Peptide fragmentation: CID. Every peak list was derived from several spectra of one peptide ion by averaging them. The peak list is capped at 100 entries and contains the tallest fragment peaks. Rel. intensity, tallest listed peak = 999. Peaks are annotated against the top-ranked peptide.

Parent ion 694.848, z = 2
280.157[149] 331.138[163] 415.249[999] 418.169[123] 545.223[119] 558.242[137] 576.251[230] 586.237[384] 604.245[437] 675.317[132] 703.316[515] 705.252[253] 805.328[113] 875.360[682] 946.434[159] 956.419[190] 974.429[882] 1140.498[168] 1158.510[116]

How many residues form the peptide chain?
A total of 13 residues.

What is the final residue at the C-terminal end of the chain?
V, valine.

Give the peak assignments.
ion	m/z
y_4	415.249
b_3	331.138
b_4	418.169
b_5	604.245
b_6	703.316
b_8	875.360
b_9	974.429
b_11	1158.510
b_5-H2O	586.237
b_9-H2O	956.419
b_11-H2O	1140.498
a_5	576.251
a_6	675.317
a_9	946.434

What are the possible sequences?
AVC[Carbamidomethyl]SWVGDVPSIV
ID confidence: high

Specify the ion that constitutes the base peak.
The ion y_4 accounts for m/z 415.249: the last 4 residues (PSIV), charge 1+.

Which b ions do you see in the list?
b3, b4, b5, b6, b8, b9 and b11.

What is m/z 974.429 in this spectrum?
m/z 974.429 is labelled b_9, which refers to the first 9 residues (AVCSWVGDV), charge 1+.

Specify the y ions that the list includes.
y4.